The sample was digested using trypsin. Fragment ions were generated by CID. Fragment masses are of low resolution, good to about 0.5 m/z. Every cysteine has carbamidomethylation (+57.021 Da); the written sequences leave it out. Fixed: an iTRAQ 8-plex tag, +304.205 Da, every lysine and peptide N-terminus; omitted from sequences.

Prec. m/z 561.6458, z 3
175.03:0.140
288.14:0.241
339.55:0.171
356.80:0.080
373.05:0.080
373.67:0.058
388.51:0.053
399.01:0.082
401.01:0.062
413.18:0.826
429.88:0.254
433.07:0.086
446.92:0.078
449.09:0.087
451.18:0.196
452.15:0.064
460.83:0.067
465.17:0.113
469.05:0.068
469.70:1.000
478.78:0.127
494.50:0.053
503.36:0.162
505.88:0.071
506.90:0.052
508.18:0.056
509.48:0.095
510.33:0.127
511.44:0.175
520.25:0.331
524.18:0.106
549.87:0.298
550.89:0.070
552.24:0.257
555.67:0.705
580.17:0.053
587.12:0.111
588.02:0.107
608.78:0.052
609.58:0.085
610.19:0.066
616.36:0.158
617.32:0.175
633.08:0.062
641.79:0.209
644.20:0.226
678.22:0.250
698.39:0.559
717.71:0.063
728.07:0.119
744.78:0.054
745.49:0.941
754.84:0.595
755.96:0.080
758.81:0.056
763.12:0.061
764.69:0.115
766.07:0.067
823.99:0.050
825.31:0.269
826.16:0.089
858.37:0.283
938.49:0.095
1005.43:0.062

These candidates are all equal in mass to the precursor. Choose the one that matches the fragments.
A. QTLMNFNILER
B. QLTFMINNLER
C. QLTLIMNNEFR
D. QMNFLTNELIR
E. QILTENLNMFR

(D)
The b and y ion matches total 3 for A, 3 for B, 3 for C, 14 for D and 2 for E.

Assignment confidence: 99%
Annotation: 469.70 [b5²⁺]; 745.49 [y6]; 413.18 [b4²⁺]; 555.67 [prec-H2O³⁺]; 754.84 [b10²⁺]; 698.39 [b9²⁺]; 520.25 [b6²⁺]; 858.37 [y7]; 825.31 [b4]; 429.88 [y7²⁺]; 678.22 [b3]; 288.14 [y2]; 644.20 [y5]; 641.79 [b8²⁺]; 503.36 [y8²⁺]; 175.03 [y1]; 938.49 [b5]; 826.16 [b4 iso1]; 433.07 [b1]; 373.05 [y6²⁺]; 460.83 [b5-H2O²⁺]; 1005.43 [y8]